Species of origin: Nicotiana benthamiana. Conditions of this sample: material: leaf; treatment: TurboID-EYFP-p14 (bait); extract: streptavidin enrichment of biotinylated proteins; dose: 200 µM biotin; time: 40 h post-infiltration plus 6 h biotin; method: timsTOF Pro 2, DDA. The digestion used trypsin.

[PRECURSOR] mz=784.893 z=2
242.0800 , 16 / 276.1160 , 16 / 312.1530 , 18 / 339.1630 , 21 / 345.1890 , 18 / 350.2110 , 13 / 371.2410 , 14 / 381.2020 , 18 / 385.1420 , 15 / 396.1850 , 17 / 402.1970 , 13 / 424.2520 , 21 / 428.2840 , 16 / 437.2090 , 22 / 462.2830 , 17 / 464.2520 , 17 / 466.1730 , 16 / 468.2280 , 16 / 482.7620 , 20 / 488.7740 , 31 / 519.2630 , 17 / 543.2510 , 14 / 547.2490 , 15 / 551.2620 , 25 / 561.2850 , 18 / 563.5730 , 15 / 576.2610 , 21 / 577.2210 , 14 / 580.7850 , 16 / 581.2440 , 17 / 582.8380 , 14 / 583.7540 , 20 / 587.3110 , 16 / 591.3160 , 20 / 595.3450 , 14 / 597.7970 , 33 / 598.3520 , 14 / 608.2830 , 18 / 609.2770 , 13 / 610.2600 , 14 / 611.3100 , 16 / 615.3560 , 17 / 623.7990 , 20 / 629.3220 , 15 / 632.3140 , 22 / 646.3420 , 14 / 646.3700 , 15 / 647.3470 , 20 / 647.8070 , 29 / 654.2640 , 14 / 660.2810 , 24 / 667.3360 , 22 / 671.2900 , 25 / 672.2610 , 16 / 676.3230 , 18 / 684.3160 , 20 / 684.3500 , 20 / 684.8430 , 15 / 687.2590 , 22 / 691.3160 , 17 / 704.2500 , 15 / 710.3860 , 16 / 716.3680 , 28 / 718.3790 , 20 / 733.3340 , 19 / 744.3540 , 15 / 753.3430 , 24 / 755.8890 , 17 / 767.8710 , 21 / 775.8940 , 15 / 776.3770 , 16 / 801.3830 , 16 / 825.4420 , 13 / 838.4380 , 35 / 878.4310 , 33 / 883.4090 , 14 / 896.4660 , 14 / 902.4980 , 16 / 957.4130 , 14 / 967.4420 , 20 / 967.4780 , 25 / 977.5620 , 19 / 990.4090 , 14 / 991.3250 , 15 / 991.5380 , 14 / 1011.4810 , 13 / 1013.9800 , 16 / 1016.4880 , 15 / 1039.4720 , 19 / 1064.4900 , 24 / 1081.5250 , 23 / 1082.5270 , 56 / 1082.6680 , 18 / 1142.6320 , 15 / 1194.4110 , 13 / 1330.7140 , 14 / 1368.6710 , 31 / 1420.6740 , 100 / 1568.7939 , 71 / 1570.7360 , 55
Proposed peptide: SLSSLNEENLTYAK, 90%
Modifications: none | Chemical formula: C67H109N17O26 | Calculated monoisotopic mass: 1567.7730 Da | Intensity explained: 18% | Bonds covered: 6 of 13 | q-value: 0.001 | Observed mass: 1567.771 Da | Order taken from the database: S1-L2, E8-N9, L10-K14
What each peak is: 595.3450 y5, 838.4380 y7, 967.4780 y8, 1081.5250 y9, 597.7970 y10^2, 1368.6710 y12, 684.8430 y12^2, 464.2520 y4-H2O, 1064.4900 y9-NH3, 632.3140 y11-H2O^2, 676.3230 y12-NH3^2, 957.4130 b9-NH3, 775.8940 precursor-H2O^2, 776.3770 precursor-NH3^2, 1568.7939 precursor